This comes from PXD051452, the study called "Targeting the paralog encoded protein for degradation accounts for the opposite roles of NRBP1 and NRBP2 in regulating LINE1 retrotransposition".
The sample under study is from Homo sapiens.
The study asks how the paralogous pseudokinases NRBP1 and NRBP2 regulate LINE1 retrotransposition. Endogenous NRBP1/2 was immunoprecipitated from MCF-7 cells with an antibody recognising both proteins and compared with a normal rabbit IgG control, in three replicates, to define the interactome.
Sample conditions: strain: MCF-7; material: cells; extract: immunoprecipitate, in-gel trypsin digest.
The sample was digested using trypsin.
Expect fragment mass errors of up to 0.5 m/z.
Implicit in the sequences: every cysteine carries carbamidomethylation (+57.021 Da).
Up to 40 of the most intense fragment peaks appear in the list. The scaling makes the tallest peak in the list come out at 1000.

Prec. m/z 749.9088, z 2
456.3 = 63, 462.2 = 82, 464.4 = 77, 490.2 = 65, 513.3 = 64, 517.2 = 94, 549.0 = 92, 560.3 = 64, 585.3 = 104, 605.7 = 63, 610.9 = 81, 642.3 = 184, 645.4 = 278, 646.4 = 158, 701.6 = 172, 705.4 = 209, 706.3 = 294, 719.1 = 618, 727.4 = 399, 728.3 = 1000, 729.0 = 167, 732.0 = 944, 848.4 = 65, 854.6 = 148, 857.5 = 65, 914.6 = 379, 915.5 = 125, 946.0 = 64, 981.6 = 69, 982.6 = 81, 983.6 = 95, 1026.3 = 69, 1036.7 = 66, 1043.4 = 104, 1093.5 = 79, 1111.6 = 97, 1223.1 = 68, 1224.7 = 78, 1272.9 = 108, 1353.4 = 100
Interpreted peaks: 517.2 (y(4)) | 645.4 (y(5) +Q) | 857.5 (y(7) +LV) | 914.6 (y(8) +G) | 456.3 (b(4)) | 585.3 (b(5) +E) | 642.3 (b(6) +G) | 854.6 (b(8) +LV) | 982.6 (b(9) +Q) | 1111.6 (b(10) +E) | 1224.7 (b(11) +L) | 513.3 (y(9)-H2O 2+) | 1093.5 (b(10)-H2O) | 727.4 (y(6)-NH3 or a(7)) | 915.5 (y(8) isotope)
Sequence: [Delta:H(2)C(2)]-LSTQEGLVQELQK
Conf.: high
PTMs: an acetaldehyde adduct on the N-terminus
Calculated mass: 1497.8039 Da
Precursor error: -0.6 ppm
Intensity explained: 31%
Backbone bonds with an ion: 7 of 12
Taxon: Homo sapiens
Observed mass: 1497.803 Da
Residues the ladder does not order: L1-Q4, L7-V8, Q12-K13